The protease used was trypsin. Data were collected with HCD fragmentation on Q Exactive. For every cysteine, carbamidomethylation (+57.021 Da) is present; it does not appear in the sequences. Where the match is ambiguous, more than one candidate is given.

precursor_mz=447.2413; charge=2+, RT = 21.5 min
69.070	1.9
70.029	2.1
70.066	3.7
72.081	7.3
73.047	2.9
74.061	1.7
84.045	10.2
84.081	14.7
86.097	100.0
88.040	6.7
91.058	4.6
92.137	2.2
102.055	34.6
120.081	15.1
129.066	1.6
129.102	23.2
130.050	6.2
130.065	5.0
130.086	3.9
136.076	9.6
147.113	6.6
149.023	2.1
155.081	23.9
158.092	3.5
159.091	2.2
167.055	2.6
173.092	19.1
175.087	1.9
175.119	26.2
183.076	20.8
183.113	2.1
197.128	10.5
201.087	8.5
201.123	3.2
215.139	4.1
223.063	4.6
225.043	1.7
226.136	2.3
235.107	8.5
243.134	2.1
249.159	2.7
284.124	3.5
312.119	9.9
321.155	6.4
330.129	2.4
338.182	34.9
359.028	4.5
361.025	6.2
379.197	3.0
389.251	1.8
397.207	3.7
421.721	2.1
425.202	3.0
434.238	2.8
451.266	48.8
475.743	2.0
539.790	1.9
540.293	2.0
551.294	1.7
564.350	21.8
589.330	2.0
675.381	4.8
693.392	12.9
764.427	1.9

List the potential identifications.
- EAEILYR | very high, 99%

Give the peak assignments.
y1 +R 175.119, y2 +Y 338.182, y3 +L 451.266, y4 +I 564.350, y5 +E 693.392, y6 +A 764.427, b2 +EA 201.087, b3 +E 330.129, y1-NH3 158.092, y2-NH3 321.155, y3-NH3 434.238, y5-H2O 675.381, b2-H2O 183.076, b3-H2O 312.119, b4-H2O 425.202, a1 102.055, a2 173.092, internal EI-CO 215.139, internal EI 243.134, immonium E-H2O 84.045, immonium L/I 86.097, immonium Y 136.076

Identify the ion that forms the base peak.
Ion immonium L/I is the peak at m/z 86.097: the immonium ion of leucine or isoleucine.